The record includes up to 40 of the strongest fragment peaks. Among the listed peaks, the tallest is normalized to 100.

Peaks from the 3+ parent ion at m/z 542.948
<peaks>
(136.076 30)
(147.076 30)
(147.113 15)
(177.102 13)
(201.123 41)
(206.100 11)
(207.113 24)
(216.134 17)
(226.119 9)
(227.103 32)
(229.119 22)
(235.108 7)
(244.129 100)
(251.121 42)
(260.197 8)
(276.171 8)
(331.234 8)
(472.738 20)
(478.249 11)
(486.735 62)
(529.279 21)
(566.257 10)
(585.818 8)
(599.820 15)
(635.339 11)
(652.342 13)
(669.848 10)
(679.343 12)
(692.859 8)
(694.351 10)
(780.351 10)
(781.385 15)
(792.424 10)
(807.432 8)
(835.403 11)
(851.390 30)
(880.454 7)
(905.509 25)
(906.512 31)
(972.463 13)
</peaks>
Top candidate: MFKAVEEHLIANPQ
Reliability: very high
Other candidates: none
PTMs: none
Molecular formula: C73H115N19O21S
Calculated monoisotopic mass: 1625.8236 Da
Intensity explained: 52%
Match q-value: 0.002
From protein: Bet v I/Major latex protein domain-containing protein (BVRB_7g165090, A0A0J8C0U2)
Precursor neutral mass: 1625.822 Da
Assigned peaks:
147.076 y(1)
201.123 int(VE-CO)
226.119 y(2)-H2O
227.103 y(2)-NH3
229.119 int(VE)
244.129 y(2)
251.121 a(2)
276.171 int(FK)
478.249 b(4)
486.735 b(8)²⁺
599.820 b(10)²⁺
635.339 b(11)²⁺
835.403 b(7)
972.463 b(8)

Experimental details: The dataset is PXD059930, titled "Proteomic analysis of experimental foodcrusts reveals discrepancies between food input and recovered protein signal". Peptides were produced with trypsin as the protease. Setup: Orbitrap Fusion, HCD.